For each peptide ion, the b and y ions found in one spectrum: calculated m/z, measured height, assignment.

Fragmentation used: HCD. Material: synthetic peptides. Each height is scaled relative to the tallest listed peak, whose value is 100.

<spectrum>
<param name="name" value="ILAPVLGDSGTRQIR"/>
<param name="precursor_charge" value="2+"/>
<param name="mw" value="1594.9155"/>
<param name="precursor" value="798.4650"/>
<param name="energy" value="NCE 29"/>
<mass_to_charge>175.119 227.175 298.213 409.236 416.262 466.749 494.334 495.260 551.802 607.418 649.862 685.381 741.923 779.466 817.464 932.491 989.512 1298.718 1421.811</mass_to_charge>
<rel>35 27 11 100 8 4 9 3 6 4 95 57 14 30 80 4 13 12 21</rel>
<ion>"y1" "b2" "b3" "y7^2" "y3" "y8^2" "b5" "y9^2" "y10^2" "b6" "y12^2" "y13^2" "y14^2" "b8" "y7" "y8" "y9" "y12" "b14"</ion>
</spectrum>

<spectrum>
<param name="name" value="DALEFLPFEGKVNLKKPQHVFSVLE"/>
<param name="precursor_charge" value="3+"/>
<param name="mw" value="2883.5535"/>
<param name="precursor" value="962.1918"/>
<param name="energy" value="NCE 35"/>
<mass_to_charge>148.060 187.071 261.145 300.155 360.213 429.198 576.266 594.313 689.350 819.472 830.441 883.520 912.031 958.499 976.552 1050.086 1055.552 1098.612 1146.131 1155.154 1183.647 1219.665 1228.689 1293.210 1311.742 1312.715</mass_to_charge>
<rel>14 79 28 98 1 100 49 3 8 1 6 1 6 1 8 5 18 58 3 12 8 4 7 6 4 3</rel>
<ion>"y1" "b2" "y2" "b3" "y3" "b4" "b5" "y5" "b6" "y14^2" "y7" "y15^2" "y16^2" "y8" "y17^2" "y18^2" "y9" "y19^2" "b20^2" "y20^2" "y10" "b21^2" "y21^2" "y22^2" "y11" "b23^2"</ion>
</spectrum>

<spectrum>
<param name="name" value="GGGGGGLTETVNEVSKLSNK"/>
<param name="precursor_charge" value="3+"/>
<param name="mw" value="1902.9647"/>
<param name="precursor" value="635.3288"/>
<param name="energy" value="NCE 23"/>
<mass_to_charge>115.050 172.072 229.093 286.115 343.136 348.188 388.237 456.220 461.272 509.780 557.268 559.314 609.838 674.359 676.399 724.883 775.467 781.425 809.936 838.447 866.957 895.468 1018.553</mass_to_charge>
<rel>8 7 14 11 6 2 1 11 2 4 3 6 11 23 4 100 2 23 37 47 24 26 2</rel>
<ion>"b2" "b3" "b4" "b5" "b6" "y3" "y7^2" "b7" "y4" "y9^2" "b8" "y10^2" "y11^2" "y12^2" "y6" "y13^2" "y7" "y14^2" "y15^2" "y16^2" "y17^2" "y18^2" "y9"</ion>
</spectrum>

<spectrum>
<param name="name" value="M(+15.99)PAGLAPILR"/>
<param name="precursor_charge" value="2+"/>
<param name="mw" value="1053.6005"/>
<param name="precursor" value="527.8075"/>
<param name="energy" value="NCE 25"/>
<mass_to_charge>175.119 245.095 285.192 288.203 316.133 373.154 401.287 405.763 454.290 486.238 498.340 557.275 569.377 682.461 739.482 767.412 810.520 880.496 907.572</mass_to_charge>
<rel>6 55 3 2 42 10 1 1 27 16 62 11 59 19 100 2 58 3 17</rel>
<ion>"y1" "b2" "y5^2" "y2" "b3" "b4" "y3" "y8^2" "y9^2" "b5" "y4" "b6" "y5" "y6" "y7" "b8" "y8" "b9" "y9"</ion>
</spectrum>

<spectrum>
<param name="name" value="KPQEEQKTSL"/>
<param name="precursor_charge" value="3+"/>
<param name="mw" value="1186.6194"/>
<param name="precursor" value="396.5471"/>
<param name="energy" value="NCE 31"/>
<mass_to_charge>132.102 219.134 226.155 320.182 354.214 448.277 483.256 612.299 740.357</mass_to_charge>
<rel>39 18 100 5 41 28 27 15 16</rel>
<ion>"y1" "y2" "b2" "y3" "b3" "y4" "b4" "b5" "b6"</ion>
</spectrum>

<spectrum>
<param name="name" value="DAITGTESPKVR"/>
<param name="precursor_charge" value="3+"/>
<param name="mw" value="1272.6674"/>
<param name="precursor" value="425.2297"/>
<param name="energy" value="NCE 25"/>
<mass_to_charge>175.119 187.071 293.687 300.155 358.208 401.203 408.732 437.243 487.767 499.335 544.309 586.367 715.410 816.457 873.479 974.527</mass_to_charge>
<rel>2 13 2 5 2 2 7 34 100 6 32 7 5 2 6 2</rel>
<ion>"y1" "b2" "y5^2" "b3" "y6^2" "b4" "y7^2" "y8^2" "y9^2" "y4" "y10^2" "y5" "y6" "y7" "y8" "y9"</ion>
</spectrum>

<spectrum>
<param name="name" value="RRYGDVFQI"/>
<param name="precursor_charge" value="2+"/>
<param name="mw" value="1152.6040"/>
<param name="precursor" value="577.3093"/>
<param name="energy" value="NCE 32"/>
<mass_to_charge>132.102 260.160 313.210 324.664 374.198 407.229 447.733 511.762 648.321 747.390 894.458 997.510</mass_to_charge>
<rel>7 9 2 100 10 3 27 40 12 4 8 2</rel>
<ion>"y1" "y2" "b2" "b5^2" "b6^2" "y3" "b7^2" "b8^2" "b5" "b6" "b7" "y8"</ion>
</spectrum>

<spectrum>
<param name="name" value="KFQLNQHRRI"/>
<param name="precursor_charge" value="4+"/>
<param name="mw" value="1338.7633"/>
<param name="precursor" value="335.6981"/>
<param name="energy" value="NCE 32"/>
<mass_to_charge>194.459 202.618 222.656 276.171 288.203 291.185 355.214 404.229 412.236 468.778 517.313 532.807</mass_to_charge>
<rel>1 3 4 22 8 22 36 39 100 31 3 7</rel>
<ion>"y4^3" "b3^2" "y3^2" "b2" "y2" "y4^2" "y5^2" "b3" "y6^2" "y7^2" "b4" "y8^2"</ion>
</spectrum>

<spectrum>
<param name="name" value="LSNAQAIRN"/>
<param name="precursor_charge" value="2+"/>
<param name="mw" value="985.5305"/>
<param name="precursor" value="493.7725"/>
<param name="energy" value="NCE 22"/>
<mass_to_charge>133.061 201.123 289.162 301.174 315.166 336.693 386.203 393.714 402.246 427.746 437.230 473.283 514.262 585.299 601.342 672.379 698.383 786.422 854.484 873.454</mass_to_charge>
<rel>13 46 72 3 23 3 42 51 40 34 21 85 22 20 100 56 16 85 14 46</rel>
<ion>"y1" "b2" "y2" "y5^2" "b3" "y6^2" "b4" "y7^2" "y3" "b8^2" "y8^2" "y4" "b5" "b6" "y5" "y6" "b7" "y7" "b8" "y8"</ion>
</spectrum>

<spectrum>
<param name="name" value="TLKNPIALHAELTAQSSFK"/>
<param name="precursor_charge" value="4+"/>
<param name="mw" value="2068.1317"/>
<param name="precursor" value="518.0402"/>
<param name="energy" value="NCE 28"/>
<mass_to_charge>147.113 215.139 277.668 294.181 298.656 334.174 343.234 381.213 457.277 468.245 530.319 554.330 594.840 596.304 609.809 651.382 666.351 667.341 701.870 737.425 768.389 1010.515 1081.552</mass_to_charge>
<rel>29 20 11 18 6 6 6 23 50 100 5 32 79 70 33 61 6 62 100 17 12 14 14</rel>
<ion>"y1" "b2" "b5^2" "y2" "y5^2" "y6^2" "b3" "y3" "b4" "y4" "b10^2" "b5" "b11^2" "y5" "y11^2" "b12^2" "y12^2" "y6" "y13^2" "b14^2" "y7" "y9" "y10"</ion>
</spectrum>

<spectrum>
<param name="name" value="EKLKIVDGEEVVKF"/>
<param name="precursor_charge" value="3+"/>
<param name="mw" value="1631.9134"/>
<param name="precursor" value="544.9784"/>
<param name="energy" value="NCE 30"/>
<mass_to_charge>166.086 197.128 246.663 258.145 294.181 371.229 393.250 413.755 492.318 499.324 506.787 571.309 620.843 621.361 631.853 670.377 688.395 711.476 734.424 750.403 807.425 922.452 1012.567 1021.520 1134.604 1141.610 1240.678</mass_to_charge>
<rel>100 3 2 3 67 7 25 3 18 5 4 18 8 40 6 5 12 3 9 9 17 20 4 5 3 8 5</rel>
<ion>"y1" "y3^2" "y4^2" "b2" "y2" "b3" "y3" "b7^2" "y4" "b4" "b9^2" "b10^2" "b11^2" "y5" "y11^2" "b12^2" "y12^2" "b6" "b13^2" "y6" "y7" "y8" "b9" "y9" "y10" "b10" "b11"</ion>
</spectrum>

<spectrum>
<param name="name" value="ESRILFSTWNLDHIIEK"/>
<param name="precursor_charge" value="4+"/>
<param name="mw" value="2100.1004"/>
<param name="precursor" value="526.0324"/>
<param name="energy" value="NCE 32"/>
<mass_to_charge>147.113 243.637 276.155 300.179 320.195 373.183 377.708 389.239 434.250 486.267 491.272 502.324 584.311 599.351 634.835 639.382 652.339 658.027 678.351 746.420 751.886 754.409 833.452 867.493 934.499 981.536 1167.616</mass_to_charge>
<rel>40 2 37 5 11 23 3 34 10 40 50 21 71 100 40 35 18 2 60 32 18 47 11 35 8 52 13</rel>
<ion>"y1" "b4^2" "y2" "b5^2" "y5^2" "b3" "y6^2" "y3" "y7^2" "b4" "y8^2" "y4" "y9^2" "b5" "y10^2" "y5" "b16^3" "y16^3" "y11^2" "b6" "y12^2" "y6" "b7" "y7" "b8" "y8" "y9"</ion>
</spectrum>

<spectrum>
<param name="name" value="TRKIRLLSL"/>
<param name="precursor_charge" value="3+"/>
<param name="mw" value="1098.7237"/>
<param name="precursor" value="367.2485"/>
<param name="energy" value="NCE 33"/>
<mass_to_charge>132.102 219.134 258.156 328.222 384.764 386.251 441.306 445.302 484.822 768.520</mass_to_charge>
<rel>91 32 10 100 49 5 58 3 60 4</rel>
<ion>"y1" "y2" "b2" "b5^2" "b6^2" "b3" "b7^2" "y4" "b8^2" "b6"</ion>
</spectrum>

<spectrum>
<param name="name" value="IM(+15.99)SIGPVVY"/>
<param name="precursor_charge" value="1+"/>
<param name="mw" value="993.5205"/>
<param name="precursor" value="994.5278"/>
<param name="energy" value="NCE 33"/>
<mass_to_charge>182.081 261.127 281.150 348.159 461.243 477.271 534.292 647.376 714.385 734.408 813.454</mass_to_charge>
<rel>8 82 57 100 20 68 39 8 17 9 22</rel>
<ion>"y1" "b2" "y2" "b3" "b4" "y4" "y5" "y6" "b7" "y7" "b8"</ion>
</spectrum>